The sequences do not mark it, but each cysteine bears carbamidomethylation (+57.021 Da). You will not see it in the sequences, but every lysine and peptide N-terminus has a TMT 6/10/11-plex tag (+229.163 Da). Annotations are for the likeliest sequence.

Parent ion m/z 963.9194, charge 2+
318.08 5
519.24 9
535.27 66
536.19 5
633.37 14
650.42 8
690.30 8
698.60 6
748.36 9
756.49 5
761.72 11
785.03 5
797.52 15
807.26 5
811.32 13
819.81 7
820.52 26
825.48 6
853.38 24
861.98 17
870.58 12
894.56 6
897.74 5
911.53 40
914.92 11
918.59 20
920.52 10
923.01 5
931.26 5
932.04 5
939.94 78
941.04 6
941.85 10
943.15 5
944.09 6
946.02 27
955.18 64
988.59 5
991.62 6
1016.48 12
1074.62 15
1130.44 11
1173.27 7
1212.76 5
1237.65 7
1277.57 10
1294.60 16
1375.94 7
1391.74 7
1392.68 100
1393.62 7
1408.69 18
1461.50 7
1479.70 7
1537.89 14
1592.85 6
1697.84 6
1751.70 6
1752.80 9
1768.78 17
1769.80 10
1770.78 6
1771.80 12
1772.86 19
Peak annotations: 535.27 y4, 650.42 y5, 797.52 y6, 911.53 y7, 1074.62 y8, 1237.65 y9, 1294.60 y10, 1408.69 y11, 1537.89 y12, 519.24 b2, 633.37 b3, 690.30 b4, 853.38 b5, 1016.48 b6, 1130.44 b7, 1277.57 b8, 1392.68 b9, 1479.70 b10, 1592.85 b11, 1752.80 b12, 318.08 y2-NH3, 894.56 y7-NH3, 1391.74 y11-NH3, 1461.50 b10-H2O, 825.48 a5, 988.59 a6, 955.18 prec-H2O++, 536.19 y4 isotope, 1393.62 b9 isotope
Putative IDs:
1. CENGYYNFDSICR (0.99)
Molecular formula: C79[13C]4H120N21[15N]O27S2; Mass error: +0.2 ppm; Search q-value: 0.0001; Protein match: Multiple epidermal growth factor-like domains protein 9 (MEGF9, Q9H1U4); Taxon: Homo sapiens; Order not shown by the fragments: none

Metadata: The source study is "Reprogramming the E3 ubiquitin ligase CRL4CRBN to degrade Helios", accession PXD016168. Taxon: Homo sapiens. Sample details: run type: fraction series; strain: Jurkat; material: cells; health: T-cell acute lymphoblastic leukemia cell line; time: 4 hours; tmt channels: vehicle (DMSO) x3, ALV1 1 µM, ALV2 1 µM; fraction: 19. Proteolysis: trypsin. Measured on Orbitrap Fusion Lumos (CID). Fragment masses are of low resolution, good to about 0.5 m/z.